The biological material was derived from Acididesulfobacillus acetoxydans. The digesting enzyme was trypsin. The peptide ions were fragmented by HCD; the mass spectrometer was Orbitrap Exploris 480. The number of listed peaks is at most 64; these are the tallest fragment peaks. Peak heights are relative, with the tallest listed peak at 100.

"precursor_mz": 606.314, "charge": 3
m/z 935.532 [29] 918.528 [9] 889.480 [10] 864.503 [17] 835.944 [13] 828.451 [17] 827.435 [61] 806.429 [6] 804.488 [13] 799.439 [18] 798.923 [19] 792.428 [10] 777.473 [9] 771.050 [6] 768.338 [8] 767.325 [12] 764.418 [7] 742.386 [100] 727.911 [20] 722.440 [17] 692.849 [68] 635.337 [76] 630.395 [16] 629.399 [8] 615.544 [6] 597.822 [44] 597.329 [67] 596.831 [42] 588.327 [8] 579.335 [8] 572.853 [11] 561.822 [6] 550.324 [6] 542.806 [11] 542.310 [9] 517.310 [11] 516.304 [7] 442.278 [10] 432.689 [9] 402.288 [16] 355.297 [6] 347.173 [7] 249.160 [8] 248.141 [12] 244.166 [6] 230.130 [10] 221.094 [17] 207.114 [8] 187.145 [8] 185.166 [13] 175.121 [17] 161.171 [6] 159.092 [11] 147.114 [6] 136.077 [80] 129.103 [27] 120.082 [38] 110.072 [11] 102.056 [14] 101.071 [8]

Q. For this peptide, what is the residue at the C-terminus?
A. That is arginine (R).

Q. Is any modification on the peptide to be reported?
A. No.

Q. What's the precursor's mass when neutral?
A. The m/z less the proton mass (1.00728), all multiplied by 3, is 1815.920 Da.

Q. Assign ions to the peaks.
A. {"175.121": "y1", "542.310": "y8^2", "635.337": "y10^2", "692.849": "y11^2", "742.386": "y12^2", "798.923": "y13^2", "827.435": "y14^2", "221.094": "b2", "806.429": "y6-NH3", "597.822": "y9-H2O^2", "102.056": "immonium E", "120.082": "immonium F", "136.077": "immonium Y"}

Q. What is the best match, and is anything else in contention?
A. YGIVDGELFSERLYR [very high, 99%]